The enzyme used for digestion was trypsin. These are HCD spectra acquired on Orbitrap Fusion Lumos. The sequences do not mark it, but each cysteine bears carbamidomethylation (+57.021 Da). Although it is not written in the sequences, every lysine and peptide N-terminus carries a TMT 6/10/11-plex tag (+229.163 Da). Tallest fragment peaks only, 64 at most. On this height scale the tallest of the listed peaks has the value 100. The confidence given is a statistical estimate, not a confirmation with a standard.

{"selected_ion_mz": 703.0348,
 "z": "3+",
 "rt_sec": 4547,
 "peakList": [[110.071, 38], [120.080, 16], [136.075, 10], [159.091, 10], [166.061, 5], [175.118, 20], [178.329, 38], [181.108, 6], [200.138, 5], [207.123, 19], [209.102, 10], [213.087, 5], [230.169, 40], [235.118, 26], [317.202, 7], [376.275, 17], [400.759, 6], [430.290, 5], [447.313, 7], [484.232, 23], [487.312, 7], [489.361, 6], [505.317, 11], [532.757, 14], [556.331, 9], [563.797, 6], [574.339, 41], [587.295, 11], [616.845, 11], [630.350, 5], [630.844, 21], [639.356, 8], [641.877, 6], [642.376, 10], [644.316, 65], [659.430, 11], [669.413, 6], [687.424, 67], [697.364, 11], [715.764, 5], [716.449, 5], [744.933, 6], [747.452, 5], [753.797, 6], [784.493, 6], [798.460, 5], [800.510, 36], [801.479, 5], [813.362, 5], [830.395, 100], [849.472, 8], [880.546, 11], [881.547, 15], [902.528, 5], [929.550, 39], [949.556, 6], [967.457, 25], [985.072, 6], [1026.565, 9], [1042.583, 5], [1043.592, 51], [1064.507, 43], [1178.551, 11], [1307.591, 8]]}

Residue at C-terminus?
That is arginine (R).

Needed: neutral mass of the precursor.
Using (m/z − 1.00728) × 3, the mass is 2106.083 Da.

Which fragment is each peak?
imm H (110.071), imm W (159.091), y1 (175.118), internal-PH-CO (207.123), whole tag (230.169), internal-PH (235.118), b1 (317.202), b2 (430.290), y7++ (484.232), b3 (487.312), y8++ (532.757), b4-H2O (556.331), b4 (574.339), y4 (587.295), b10-H2O++ (630.350), b10-NH3++ (630.844), b10++ (639.356), y5 (644.316), a5 (659.430), b5-H2O (669.413), b5 (687.424), precursor-NH3+++ (697.364), b6 (800.510), y6-NH3 (813.362), y6 (830.395), b7 (929.550), y7 (967.457), b8-NH3 (1026.565), b8 (1043.592), y8 (1064.507), y9 (1178.551), y10 (1307.591)

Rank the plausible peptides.
SIGSLLENPHWGPWER
Confidence: high